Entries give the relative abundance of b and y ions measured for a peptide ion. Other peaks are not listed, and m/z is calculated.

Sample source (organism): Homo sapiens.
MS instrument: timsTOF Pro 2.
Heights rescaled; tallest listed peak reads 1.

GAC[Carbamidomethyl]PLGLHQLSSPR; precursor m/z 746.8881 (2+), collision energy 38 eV
994.543,1.000 = y9
687.378,0.816 = y6
499.233,0.776 = b5
559.320,0.776 = y5
824.437,0.724 = y7
669.339,0.526 = b7
446.236,0.434 = y4
937.521,0.382 = y8
386.149,0.368 = b4
1134.572,0.342 = b11
359.204,0.329 = y3
806.398,0.290 = b8
556.255,0.171 = b6
1204.680,0.171 = y11
1364.710,0.158 = y12
934.456,0.145 = b9
289.096,0.132 = b3
1107.627,0.132 = y10

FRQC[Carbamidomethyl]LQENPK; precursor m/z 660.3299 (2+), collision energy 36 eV
1076.494,1.000 = b8
592.266,0.678 = b4
244.166,0.545 = y2
833.409,0.497 = b6
705.350,0.434 = b5
962.451,0.420 = b7
615.310,0.336 = y5
487.251,0.315 = y4
358.208,0.217 = y3
432.235,0.161 = b3
1172.584,0.140 = y9
1016.483,0.098 = y8

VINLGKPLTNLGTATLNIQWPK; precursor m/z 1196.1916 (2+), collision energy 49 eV
558.303,1.000 = y4
625.403,0.653 = b6
497.308,0.432 = b5
430.245,0.358 = y3
1220.736,0.242 = b12
898.515,0.116 = y7
999.562,0.116 = y8

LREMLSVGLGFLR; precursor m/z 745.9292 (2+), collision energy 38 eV
961.583,1.000 = y9
848.499,0.800 = y8
1221.666,0.740 = y11
1203.655,0.660 = b11
662.398,0.500 = y6
886.482,0.500 = b8
1056.587,0.200 = b10

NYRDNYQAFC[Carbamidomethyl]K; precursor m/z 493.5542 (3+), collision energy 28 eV
454.212,1.000 = y3
549.242,0.903 = b4
525.249,0.796 = y4
434.215,0.650 = b3
663.284,0.622 = b5
307.143,0.543 = y2
653.308,0.476 = y5
275.124,0.398 = b4²⁺
826.348,0.398 = b6
601.275,0.330 = y9²⁺
682.806,0.320 = y10²⁺
332.146,0.223 = b5²⁺

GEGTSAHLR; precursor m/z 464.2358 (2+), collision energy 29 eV
741.400,1.000 = y7
288.203,0.821 = y2
496.299,0.536 = y4
583.331,0.452 = y5
425.262,0.286 = y3
684.379,0.167 = y6
640.269,0.143 = b7

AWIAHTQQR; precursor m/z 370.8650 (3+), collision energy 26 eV
532.284,1.000 = y4
335.175,0.677 = y5²⁺
431.236,0.465 = y3
669.343,0.355 = y5
370.694,0.303 = y6²⁺
740.380,0.277 = y6
680.352,0.129 = b6
853.464,0.065 = y7

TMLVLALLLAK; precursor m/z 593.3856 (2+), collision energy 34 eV
741.523,1.000 = y7
233.095,0.772 = b2
953.676,0.532 = y9
557.402,0.494 = y5
346.180,0.481 = b3
628.439,0.165 = y6
840.592,0.152 = y8
444.318,0.127 = y4

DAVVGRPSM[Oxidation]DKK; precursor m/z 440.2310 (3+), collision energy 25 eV
517.277,1.000 = y9²⁺
598.331,0.282 = b6
467.742,0.241 = y8²⁺
566.811,0.227 = y10²⁺
275.208,0.204 = y2
537.270,0.157 = y4
721.355,0.125 = y6
624.302,0.102 = y5
286.140,0.051 = b3

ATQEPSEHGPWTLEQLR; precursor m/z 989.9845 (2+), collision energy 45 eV
545.304,1.000 = y4
416.262,0.676 = y3
1365.691,0.662 = y11
430.193,0.559 = b4
1099.589,0.456 = y9
1236.648,0.353 = y10
937.401,0.221 = b9
658.388,0.177 = y5
880.380,0.162 = b8

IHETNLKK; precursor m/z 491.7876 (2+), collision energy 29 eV
603.382,1.000 = y5
595.283,0.822 = b5
732.425,0.757 = y6
380.193,0.521 = b3
708.367,0.398 = b6
251.150,0.394 = b2
869.484,0.344 = y7
275.208,0.282 = y2
388.292,0.189 = y3
481.241,0.170 = b4
502.335,0.170 = y4
836.462,0.042 = b7

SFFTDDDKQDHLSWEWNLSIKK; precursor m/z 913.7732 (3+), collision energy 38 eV
382.176,1.000 = b3
668.776,0.844 = b11²⁺
768.834,0.711 = b13²⁺
1179.572,0.589 = y19²⁺
702.388,0.556 = y11²⁺
956.507,0.456 = y15²⁺
702.451,0.322 = y6
483.224,0.267 = b4
1129.048,0.256 = y18²⁺
1290.684,0.256 = y10
275.208,0.233 = y2
588.408,0.233 = y5
1233.056,0.133 = b20²⁺
1253.106,0.133 = y20²⁺
1403.768,0.122 = y11